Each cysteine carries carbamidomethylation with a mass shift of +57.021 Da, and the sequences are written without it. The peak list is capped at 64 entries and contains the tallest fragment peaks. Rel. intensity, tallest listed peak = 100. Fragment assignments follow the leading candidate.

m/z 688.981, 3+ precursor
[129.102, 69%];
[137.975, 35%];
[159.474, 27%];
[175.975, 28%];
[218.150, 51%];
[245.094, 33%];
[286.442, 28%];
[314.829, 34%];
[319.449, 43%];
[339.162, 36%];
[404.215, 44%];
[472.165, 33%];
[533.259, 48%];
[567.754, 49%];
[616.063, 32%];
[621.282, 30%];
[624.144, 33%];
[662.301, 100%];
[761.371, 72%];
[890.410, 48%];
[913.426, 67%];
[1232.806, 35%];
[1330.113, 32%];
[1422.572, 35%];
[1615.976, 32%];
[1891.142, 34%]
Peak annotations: 218.150 y2 +AK, 404.215 y4 +GE, 533.259 y5 +E, 662.301 y6 +E, 761.371 y7 +V, 890.410 y8 +E, 567.754 y10++ +PM(+15.99), 129.102 y1-H2O, 472.165 b5-H2O, 913.426 b9-H2O, 245.094 int. PM(+15.99)
Top candidate: EGSSEIKAEPM(+15.99)EVEEGEAK (90%)
Modified residues: oxidation on M11; Backbone bonds with an ion: 7 of 18; From protein: SWI/SNF complex subunit SMARCC2 (LOC113499562, A0A7E5W5W6); Species: Trichoplusia ni; Precursor neutral mass: 2063.921 Da; Residues the ladder does not order: E1-E9, P10-M11, G16-E17, A18-K19

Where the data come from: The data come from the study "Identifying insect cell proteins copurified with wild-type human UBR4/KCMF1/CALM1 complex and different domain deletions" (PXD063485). The origin of the sample is Trichoplusia ni. The sample: strain: High Five cells; material: purified recombinant human UBR4/KCMF1/CALM1 complex with copurified insect proteins; extract: HisTrap affinity and size-exclusion purification. The protease used was trypsin. Spectra were recorded on Orbitrap Exploris 480 using HCD fragmentation.